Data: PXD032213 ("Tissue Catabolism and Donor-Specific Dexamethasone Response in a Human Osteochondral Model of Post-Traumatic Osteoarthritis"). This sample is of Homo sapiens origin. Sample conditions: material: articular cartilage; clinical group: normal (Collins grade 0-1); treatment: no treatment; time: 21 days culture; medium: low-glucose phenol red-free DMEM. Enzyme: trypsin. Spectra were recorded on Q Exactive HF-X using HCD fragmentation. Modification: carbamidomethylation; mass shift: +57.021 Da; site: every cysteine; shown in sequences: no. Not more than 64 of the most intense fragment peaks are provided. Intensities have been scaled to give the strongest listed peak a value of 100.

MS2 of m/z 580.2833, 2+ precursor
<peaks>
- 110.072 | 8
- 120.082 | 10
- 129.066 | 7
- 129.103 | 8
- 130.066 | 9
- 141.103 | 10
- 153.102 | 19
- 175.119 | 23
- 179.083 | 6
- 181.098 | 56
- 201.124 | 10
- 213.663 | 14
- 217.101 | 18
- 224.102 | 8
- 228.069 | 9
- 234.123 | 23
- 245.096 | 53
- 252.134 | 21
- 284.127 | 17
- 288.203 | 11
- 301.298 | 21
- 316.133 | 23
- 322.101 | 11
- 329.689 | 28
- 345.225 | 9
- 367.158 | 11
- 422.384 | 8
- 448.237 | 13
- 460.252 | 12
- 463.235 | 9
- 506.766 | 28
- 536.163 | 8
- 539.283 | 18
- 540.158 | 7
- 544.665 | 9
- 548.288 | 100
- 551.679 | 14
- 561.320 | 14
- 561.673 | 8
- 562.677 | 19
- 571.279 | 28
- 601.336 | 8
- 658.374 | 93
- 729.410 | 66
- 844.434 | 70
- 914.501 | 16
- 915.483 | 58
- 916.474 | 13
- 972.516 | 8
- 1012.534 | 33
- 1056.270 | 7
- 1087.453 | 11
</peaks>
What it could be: {"M[Oxidation]PADAPLCLR": 0.90}
Mods: oxidation on M1; Molecular formula: C48H82N14O15S2; Calculated monoisotopic mass: 1158.5526 Da; Matched intensity: 67%; Cleavages seen: 9 of 9; From protein: Fibromodulin (FMOD, Q06828); Protein's organism: Homo sapiens; Measured neutral mass: 1158.552 Da; Specificity: one end was not made by the enzyme; Order not shown by the fragments: none
Identified fragments: 548.288 -> precursor-64(2+), 658.374 -> y5, 844.434 -> y7, 729.410 -> y6, 915.483 -> y8, 181.098 -> b2-64, 245.096 -> b2, 1012.534 -> y9, 571.279 -> precursor-18(2+), 329.689 -> y5(2+), 506.766 -> y9(2+), 175.119 -> y1, 316.133 -> b3, 252.134 -> b3-64, 217.101 -> a2, 284.127 -> PAD internal, 561.320 -> y4, 448.237 -> y3, 288.203 -> y2